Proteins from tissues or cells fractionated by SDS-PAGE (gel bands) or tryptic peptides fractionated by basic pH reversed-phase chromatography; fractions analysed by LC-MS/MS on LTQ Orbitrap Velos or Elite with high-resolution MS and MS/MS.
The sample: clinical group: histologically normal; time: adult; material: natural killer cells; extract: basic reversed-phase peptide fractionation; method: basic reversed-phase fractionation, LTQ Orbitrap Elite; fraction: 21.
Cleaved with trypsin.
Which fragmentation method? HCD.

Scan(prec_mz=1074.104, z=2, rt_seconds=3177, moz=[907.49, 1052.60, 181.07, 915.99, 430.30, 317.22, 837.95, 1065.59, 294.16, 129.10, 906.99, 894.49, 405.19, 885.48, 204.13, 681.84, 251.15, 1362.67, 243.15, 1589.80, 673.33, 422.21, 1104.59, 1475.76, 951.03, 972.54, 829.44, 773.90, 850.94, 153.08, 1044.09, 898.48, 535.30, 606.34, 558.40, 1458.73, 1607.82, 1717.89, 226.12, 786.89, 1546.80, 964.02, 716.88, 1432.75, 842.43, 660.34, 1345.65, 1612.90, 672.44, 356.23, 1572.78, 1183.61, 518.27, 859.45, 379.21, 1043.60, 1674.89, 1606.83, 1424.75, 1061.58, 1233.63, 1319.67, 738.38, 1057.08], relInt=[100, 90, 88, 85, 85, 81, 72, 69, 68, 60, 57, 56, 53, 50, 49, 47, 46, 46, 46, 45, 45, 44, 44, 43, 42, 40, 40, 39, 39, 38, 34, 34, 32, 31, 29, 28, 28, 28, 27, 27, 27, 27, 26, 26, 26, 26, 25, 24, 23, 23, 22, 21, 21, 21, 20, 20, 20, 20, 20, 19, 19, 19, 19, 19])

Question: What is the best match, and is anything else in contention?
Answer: (carb)-HLQLAIRNDEELNKLLGK, probability 99%

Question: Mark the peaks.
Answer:
m/z 204.13: y2
m/z 317.22: y3
m/z 430.30: y4
m/z 558.40: y5
m/z 672.44: y6
m/z 1043.60: y9
m/z 1612.90: y14
m/z 181.07: b1
m/z 294.16: b2
m/z 422.21: b3
m/z 535.30: b4
m/z 606.34: b5
m/z 1104.59: b9
m/z 1233.63: b10
m/z 1362.67: b11
m/z 681.84: b11²⁺
m/z 1475.76: b12
m/z 738.38: b12²⁺
m/z 1589.80: b13
m/z 1717.89: b14
m/z 859.45: b14²⁺
m/z 915.99: b15²⁺
m/z 972.54: b16²⁺
m/z 129.10: y1-H2O
m/z 405.19: b3-NH3
m/z 518.27: b4-NH3
m/z 1345.65: b11-NH3
m/z 673.33: b11-NH3²⁺
m/z 1458.73: b12-NH3
m/z 1572.78: b13-NH3
m/z 786.89: b13-NH3²⁺
m/z 850.94: b14-NH3²⁺
m/z 906.99: b15-H2O²⁺
m/z 907.49: b15-NH3²⁺
m/z 964.02: b16-NH3²⁺
m/z 153.08: a1
m/z 1065.59: parent-NH3²⁺
m/z 243.15: internal NK
m/z 356.23: internal LNK

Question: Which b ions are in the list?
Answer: b1, b2, b3, b4, b5, b9, b10, b11, b12, b13, b14, b15 and b16.